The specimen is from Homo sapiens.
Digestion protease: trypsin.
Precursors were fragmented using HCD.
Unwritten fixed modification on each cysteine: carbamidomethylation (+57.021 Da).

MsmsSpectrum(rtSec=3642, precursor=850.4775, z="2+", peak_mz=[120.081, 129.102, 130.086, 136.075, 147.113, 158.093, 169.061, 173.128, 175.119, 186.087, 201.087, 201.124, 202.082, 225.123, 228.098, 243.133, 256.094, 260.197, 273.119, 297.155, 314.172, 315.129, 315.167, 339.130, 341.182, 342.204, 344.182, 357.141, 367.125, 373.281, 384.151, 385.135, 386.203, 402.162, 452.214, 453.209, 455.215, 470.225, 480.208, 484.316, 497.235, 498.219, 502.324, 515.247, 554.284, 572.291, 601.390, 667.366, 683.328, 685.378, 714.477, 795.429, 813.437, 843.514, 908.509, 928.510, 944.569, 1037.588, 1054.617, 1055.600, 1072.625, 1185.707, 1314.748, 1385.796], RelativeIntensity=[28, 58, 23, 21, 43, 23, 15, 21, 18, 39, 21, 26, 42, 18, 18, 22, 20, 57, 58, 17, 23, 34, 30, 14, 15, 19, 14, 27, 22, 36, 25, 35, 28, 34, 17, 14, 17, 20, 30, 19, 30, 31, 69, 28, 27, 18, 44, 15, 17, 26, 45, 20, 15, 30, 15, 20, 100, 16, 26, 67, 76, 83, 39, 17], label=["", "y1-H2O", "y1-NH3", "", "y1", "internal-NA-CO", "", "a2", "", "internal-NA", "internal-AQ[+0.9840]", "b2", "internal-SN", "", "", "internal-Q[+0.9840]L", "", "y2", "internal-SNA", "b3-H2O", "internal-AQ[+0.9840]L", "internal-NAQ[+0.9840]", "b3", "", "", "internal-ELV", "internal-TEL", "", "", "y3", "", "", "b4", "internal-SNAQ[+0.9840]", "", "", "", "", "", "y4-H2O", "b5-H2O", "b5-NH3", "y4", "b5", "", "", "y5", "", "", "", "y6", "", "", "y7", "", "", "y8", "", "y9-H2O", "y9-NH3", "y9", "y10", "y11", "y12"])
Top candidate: ISNAQ[+0.9840]LQTELVEILK, probability 99%
PTMs: deamidation on Q5 | Chemical formula: C75H130N18O26 | Monoisotopic mass: 1698.9404 Da | Matched intensity: 71% | From protein: Cullin-5 (CUL5, Q93034) | Precursor neutral mass: 1698.940 Da